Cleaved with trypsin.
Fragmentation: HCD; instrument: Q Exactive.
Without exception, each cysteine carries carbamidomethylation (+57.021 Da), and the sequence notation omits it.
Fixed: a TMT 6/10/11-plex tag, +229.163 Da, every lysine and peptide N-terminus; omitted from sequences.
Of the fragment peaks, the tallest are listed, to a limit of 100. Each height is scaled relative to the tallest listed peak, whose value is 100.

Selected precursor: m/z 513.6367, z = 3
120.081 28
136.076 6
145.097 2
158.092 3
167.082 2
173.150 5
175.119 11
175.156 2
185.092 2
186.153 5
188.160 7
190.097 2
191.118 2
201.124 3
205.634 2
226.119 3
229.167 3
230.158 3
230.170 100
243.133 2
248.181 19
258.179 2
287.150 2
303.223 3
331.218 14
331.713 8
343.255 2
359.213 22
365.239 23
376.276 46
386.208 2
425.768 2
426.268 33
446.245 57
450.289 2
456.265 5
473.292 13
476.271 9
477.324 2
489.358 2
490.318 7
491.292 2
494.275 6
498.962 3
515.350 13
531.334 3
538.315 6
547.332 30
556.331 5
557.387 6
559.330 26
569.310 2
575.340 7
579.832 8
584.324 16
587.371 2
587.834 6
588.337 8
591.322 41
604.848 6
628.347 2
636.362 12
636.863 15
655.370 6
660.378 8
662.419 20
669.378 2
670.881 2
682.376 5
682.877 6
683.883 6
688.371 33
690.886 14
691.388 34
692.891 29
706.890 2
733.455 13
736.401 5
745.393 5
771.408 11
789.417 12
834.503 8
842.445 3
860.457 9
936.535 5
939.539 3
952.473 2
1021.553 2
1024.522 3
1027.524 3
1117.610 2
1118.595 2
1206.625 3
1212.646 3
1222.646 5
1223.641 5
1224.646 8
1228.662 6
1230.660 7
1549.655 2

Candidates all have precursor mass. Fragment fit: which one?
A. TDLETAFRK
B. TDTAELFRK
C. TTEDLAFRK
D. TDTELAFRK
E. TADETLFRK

Answer: A, TDLETAFRK.

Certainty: 99%
Peak assignments: 120.081 [immonium F], 230.170 [tag ion], 258.179 [y2-NH3^2+], 303.223 [a1], 331.218 [b1], 331.713 [y3-NH3^2+], 376.276 [y1], 426.268 [y5^2+], 446.245 [b2], 515.350 [y2-NH3], 531.334 [a3], 547.332 [y7^2+], 559.330 [b3], 604.848 [y8^2+], 660.378 [a4], 662.419 [y3-NH3], 688.371 [b4], 733.455 [y4-NH3], 771.408 [b5-H2O], 789.417 [b5], 834.503 [y5-NH3], 842.445 [b6-H2O], 860.457 [b6]